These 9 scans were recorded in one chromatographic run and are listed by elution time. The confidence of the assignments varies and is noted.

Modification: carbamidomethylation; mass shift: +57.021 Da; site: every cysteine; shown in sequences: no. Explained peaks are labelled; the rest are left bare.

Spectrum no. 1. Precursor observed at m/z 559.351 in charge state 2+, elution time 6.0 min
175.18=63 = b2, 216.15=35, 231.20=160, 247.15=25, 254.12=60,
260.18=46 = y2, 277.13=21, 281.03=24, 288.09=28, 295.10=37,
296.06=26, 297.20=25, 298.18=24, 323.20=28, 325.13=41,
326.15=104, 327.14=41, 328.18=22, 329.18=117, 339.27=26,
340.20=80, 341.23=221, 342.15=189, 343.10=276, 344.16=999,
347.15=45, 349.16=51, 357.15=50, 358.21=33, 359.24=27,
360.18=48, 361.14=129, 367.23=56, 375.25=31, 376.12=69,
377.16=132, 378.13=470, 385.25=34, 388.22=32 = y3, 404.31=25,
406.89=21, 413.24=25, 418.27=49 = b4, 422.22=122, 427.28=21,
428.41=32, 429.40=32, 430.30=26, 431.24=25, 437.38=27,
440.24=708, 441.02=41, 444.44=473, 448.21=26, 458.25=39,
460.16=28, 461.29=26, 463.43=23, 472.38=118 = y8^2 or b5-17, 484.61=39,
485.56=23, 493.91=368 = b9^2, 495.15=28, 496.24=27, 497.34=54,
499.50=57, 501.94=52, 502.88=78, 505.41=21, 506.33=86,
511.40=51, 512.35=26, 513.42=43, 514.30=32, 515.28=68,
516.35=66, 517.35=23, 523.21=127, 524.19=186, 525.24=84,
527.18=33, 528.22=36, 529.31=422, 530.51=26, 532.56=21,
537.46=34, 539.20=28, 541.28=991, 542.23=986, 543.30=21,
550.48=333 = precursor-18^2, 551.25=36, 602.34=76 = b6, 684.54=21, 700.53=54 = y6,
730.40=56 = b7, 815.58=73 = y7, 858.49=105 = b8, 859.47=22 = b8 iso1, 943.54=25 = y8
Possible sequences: {"SSKDAIKKKL": 0.80, "another sequence or form": 0.20}

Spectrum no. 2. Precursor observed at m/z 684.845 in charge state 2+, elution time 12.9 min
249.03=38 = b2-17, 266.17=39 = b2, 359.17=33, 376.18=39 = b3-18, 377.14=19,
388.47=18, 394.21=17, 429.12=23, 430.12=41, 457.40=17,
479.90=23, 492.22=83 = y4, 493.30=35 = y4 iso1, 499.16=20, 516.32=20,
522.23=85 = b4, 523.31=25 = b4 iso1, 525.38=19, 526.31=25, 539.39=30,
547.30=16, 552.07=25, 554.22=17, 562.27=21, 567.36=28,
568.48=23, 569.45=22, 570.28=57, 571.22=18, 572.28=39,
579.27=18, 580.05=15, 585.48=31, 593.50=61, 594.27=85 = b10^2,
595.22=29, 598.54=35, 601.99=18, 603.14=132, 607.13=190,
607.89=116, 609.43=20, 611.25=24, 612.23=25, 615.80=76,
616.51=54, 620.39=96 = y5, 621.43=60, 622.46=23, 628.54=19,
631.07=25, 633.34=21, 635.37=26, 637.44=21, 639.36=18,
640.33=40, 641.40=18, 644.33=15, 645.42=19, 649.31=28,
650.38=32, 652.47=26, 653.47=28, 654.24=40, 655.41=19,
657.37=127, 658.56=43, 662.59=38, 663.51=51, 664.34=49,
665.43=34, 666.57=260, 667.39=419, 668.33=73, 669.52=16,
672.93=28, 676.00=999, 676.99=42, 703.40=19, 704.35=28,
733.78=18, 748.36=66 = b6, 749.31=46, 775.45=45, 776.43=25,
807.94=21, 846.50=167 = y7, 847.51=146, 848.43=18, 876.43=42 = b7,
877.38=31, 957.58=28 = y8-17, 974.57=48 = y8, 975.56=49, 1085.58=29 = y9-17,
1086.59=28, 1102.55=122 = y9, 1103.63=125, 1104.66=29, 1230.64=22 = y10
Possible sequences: {"HQQQPEKGPRY via the M+1 peak": 0.99}
Monoisotopic mass: 1366.6742 Da

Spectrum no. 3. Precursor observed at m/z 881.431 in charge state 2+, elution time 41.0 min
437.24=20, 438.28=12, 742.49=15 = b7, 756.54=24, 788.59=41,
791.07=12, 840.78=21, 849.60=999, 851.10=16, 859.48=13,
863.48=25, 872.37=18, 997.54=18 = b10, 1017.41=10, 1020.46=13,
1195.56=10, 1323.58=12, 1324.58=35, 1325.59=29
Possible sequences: {"SLRATVNPSAPRCM(ox)W": 0.60, "another sequence or form": 0.40}

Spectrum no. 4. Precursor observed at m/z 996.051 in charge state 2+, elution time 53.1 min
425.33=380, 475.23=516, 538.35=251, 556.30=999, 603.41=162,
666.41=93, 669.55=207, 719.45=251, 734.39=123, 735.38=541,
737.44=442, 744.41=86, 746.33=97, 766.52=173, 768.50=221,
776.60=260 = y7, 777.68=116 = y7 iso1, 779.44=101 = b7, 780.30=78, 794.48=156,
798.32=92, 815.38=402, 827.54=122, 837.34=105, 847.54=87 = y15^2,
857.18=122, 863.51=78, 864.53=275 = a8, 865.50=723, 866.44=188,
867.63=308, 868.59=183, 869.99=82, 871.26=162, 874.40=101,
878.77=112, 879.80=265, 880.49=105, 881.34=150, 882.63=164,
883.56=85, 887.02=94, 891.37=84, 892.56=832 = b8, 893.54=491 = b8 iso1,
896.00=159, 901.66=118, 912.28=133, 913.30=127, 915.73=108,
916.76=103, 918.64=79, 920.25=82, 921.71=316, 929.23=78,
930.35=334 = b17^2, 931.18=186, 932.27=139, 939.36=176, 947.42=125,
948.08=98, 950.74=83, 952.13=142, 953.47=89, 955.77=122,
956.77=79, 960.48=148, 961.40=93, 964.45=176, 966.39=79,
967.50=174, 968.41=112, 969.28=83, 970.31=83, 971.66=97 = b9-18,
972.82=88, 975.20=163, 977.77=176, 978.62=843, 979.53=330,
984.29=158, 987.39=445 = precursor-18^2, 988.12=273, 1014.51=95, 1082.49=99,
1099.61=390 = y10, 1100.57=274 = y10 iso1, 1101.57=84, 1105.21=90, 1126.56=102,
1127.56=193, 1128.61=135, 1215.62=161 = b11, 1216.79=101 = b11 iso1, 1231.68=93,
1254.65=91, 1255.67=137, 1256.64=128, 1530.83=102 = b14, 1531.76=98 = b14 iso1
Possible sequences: {"ILARNPNLPPETVDSLKN": 0.99}
Monoisotopic mass: 1990.0847 Da

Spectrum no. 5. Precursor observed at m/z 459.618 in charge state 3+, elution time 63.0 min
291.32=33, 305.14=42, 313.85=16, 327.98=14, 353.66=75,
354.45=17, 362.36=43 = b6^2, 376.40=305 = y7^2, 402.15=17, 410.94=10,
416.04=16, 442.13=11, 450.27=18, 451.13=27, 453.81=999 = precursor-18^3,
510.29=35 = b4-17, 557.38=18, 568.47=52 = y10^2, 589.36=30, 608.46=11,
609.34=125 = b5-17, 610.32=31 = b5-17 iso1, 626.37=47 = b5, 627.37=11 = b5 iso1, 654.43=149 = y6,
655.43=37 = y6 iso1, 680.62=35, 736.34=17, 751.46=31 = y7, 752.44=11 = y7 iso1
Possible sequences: {"QLERVPPVIRGL": 0.90}
Monoisotopic mass: 1375.8300 Da

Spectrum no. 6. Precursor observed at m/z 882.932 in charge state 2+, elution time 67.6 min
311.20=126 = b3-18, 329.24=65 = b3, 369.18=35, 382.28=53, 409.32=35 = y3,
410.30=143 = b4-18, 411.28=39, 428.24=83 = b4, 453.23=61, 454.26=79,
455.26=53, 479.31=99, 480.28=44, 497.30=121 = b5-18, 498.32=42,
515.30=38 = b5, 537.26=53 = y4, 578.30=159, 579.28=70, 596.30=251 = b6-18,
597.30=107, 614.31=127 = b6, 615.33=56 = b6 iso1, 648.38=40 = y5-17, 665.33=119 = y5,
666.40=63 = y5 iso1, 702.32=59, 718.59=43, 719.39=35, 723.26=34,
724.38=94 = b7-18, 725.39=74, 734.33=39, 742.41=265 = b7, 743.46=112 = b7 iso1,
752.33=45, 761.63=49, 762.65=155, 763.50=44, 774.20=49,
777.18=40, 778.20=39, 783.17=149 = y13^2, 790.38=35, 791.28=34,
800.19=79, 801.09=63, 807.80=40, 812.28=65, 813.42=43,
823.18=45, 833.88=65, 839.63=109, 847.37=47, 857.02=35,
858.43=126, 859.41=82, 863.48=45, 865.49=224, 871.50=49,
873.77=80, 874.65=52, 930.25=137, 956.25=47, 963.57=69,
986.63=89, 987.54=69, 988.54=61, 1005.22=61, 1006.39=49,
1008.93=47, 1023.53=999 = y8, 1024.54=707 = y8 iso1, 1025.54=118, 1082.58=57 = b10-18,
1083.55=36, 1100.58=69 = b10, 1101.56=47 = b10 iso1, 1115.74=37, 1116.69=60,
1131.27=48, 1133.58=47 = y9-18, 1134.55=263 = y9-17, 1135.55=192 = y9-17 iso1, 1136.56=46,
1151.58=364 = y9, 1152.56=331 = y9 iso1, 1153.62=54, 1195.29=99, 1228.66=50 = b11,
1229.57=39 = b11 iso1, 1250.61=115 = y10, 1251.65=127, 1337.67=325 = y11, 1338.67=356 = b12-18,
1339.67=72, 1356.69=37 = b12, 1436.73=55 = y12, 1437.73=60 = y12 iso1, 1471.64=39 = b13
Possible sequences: {"EAQVSVQPNFQQDKF": 0.99}
Monoisotopic mass: 1763.8479 Da

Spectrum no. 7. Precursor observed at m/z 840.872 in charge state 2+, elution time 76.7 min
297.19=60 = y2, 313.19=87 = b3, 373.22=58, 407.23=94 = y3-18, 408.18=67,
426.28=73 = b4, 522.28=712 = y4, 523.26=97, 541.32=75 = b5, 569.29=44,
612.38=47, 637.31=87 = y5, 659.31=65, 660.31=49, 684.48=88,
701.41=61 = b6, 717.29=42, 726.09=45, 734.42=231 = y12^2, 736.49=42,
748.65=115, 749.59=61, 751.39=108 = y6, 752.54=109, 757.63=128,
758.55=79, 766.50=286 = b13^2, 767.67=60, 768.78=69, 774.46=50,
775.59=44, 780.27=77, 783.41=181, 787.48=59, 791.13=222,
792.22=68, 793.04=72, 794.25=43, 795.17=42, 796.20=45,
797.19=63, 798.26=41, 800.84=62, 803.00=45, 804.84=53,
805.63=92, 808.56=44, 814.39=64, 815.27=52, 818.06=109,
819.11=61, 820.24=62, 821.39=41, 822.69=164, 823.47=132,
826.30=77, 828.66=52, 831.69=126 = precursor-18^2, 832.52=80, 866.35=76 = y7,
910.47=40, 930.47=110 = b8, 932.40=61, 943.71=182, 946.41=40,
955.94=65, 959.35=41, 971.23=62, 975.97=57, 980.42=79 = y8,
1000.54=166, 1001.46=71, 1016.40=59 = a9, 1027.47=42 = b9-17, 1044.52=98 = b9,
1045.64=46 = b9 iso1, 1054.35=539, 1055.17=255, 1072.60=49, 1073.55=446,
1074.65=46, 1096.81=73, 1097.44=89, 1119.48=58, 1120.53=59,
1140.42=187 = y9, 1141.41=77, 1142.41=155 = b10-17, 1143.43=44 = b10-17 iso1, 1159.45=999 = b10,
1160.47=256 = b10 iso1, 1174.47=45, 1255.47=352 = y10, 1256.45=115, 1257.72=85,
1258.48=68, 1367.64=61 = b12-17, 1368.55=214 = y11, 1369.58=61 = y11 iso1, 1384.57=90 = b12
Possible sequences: {"VNVLDCNDNDPKFM": 0.99}
Monoisotopic mass: 1679.7283 Da

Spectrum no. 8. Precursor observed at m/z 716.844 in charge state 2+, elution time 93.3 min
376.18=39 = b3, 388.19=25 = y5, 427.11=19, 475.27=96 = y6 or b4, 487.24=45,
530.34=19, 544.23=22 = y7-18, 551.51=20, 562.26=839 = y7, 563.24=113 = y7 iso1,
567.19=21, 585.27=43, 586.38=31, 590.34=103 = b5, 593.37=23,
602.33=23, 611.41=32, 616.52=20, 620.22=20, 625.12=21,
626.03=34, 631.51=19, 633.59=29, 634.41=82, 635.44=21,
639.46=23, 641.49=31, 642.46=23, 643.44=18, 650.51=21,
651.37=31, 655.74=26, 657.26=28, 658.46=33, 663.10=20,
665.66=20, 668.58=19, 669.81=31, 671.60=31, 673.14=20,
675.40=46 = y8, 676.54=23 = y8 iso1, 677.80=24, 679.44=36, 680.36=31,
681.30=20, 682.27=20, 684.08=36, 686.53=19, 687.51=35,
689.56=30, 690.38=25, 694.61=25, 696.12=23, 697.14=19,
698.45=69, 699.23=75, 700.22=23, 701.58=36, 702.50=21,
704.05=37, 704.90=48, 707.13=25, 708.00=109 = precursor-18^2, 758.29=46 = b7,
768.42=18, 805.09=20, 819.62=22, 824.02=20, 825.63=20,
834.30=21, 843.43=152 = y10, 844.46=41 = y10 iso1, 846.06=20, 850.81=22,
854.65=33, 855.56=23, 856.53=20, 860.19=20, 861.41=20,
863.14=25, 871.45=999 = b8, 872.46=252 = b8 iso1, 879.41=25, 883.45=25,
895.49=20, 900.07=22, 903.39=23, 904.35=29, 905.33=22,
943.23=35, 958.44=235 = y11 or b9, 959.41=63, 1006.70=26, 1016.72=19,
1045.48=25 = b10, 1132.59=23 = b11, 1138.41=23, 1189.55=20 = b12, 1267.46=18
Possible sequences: {"MMIVDPAISSSGPAG": 0.99}
Monoisotopic mass: 1431.6738 Da

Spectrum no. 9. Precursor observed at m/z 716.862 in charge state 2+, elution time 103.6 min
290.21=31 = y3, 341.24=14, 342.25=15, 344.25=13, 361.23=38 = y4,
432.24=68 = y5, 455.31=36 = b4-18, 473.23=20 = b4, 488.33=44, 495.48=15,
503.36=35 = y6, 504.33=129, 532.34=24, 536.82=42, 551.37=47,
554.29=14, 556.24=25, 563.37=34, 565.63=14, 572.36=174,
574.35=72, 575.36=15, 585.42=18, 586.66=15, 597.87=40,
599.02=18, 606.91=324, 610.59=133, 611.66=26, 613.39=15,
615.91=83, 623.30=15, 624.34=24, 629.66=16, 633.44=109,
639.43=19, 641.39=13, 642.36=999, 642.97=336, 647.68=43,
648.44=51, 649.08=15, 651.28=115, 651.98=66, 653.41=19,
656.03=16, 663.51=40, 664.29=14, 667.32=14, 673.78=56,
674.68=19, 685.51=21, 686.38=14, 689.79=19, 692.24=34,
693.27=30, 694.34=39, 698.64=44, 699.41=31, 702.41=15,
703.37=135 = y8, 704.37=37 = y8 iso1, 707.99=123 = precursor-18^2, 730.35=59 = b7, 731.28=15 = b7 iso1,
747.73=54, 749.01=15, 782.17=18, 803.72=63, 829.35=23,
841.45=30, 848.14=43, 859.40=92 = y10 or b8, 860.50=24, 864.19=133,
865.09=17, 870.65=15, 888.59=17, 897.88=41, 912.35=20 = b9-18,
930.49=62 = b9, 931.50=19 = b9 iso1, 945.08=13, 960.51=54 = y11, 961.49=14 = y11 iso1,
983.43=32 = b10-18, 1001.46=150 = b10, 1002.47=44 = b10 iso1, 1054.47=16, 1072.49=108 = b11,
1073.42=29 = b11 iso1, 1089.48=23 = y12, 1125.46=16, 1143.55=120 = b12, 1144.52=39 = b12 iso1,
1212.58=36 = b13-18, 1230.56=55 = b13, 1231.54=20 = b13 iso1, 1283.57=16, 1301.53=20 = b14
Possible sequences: {"ELTETGVEAAAASAI": 0.99}
Monoisotopic mass: 1431.7093 Da

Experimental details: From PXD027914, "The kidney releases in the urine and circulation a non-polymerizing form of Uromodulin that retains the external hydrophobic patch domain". Material from Homo sapiens was analysed. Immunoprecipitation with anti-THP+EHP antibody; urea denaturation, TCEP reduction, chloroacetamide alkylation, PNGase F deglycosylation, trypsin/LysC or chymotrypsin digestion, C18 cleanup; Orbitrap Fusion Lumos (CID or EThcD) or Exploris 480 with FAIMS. Conditions of this sample: method: Orbitrap Fusion Lumos, chymotrypsin digest, CID. Digested with chymotrypsin. Spectra were acquired by CID fragmentation. MS2 resolution: low (0.5 m/z tolerance).